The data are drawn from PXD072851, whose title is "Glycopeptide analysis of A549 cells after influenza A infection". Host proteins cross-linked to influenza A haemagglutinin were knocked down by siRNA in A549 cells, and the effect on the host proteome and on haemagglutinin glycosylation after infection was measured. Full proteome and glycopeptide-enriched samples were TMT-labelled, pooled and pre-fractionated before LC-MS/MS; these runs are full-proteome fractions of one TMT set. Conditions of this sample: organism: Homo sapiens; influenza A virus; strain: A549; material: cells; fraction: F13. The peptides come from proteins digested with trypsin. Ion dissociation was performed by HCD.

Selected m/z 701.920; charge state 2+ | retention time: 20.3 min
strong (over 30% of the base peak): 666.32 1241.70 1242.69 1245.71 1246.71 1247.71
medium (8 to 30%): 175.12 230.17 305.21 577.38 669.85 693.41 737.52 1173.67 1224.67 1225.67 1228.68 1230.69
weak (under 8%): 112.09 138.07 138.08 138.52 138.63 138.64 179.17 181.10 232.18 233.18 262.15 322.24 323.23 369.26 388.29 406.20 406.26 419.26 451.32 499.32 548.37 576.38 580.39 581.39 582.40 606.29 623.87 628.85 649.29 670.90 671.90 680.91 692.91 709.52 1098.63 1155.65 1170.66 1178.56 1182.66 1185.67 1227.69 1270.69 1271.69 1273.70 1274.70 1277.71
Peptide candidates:
* (+304.21)-K(+304.21)PYGSSR (95%)
Chemical formula: C50[13C]14H105N13[15N]4O17
Calculated monoisotopic mass: 1401.8225 Da
Source protein: Mitochondrial fission regulator 1 (MTFR1, Q15390)
Residues: 28-34
Ion assignments:
  112.09 immonium R-NH3
  175.12 y(1)
  262.15 y(2)
  305.21 tag ion
  406.20 y(4)
  649.29 y(6)-NH3
  666.32 y(6)
  692.91 p-H2O²⁺
  693.41 p-NH3²⁺
  709.52 a(1)
  737.52 b(1)